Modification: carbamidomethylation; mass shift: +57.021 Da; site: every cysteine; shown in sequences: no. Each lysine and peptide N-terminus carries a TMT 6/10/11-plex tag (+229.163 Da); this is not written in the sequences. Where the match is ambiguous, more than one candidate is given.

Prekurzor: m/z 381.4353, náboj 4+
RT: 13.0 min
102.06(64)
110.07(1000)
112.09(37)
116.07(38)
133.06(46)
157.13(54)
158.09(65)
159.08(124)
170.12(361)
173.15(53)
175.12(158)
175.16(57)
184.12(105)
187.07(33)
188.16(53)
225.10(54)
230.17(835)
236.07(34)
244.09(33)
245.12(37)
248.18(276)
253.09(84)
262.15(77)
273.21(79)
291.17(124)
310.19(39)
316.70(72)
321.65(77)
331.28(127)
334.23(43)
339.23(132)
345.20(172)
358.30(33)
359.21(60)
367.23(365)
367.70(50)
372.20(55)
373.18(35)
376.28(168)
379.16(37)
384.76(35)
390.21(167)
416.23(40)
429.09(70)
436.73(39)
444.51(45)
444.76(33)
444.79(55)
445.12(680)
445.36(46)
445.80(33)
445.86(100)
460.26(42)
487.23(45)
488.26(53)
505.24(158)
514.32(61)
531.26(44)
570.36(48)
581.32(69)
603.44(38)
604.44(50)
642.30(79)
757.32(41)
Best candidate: HVDANDHDQSR
Probability: 99%
Modified residues: only the fixed ones
Chemical formula: C58[13C]4H96N21[15N]O23
Theoretical neutral mass: 1521.7123 Da
Precursor error: -0.1 ppm
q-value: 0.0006
Protein: Semenogelin-1 (SEMG1, P04279)
Organism: Homo sapiens
Precursor neutral mass: 1521.712 Da
Termini: one end was not made by the enzyme
Fragment matches: y1 at 175.12 | y2 at 262.15 | y3 at 390.21 | y4 at 505.24 | y5 at 642.30 | y5 2+ at 321.65 | y6 at 757.32 | y6 2+ at 379.16 | b1 at 367.23 | b1 2+ at 184.12 | b3 at 581.32 | b3 2+ at 291.17 | y1-NH3 at 158.09 | y2-NH3 at 245.12 | y3-H2O at 372.20 | y3-NH3 at 373.18 | y4-H2O at 487.23 | a1 at 339.23 | imm. H at 110.07 | imm. R-NH3 at 112.09 | tag ion at 230.17

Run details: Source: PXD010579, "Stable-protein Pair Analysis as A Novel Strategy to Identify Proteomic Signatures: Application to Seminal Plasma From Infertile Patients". The analysed material came from Homo sapiens. Recorded for this sample: material: seminal plasma. The sample was digested using trypsin. Instrument used: LTQ Orbitrap Velos. Fragmentation used: HCD.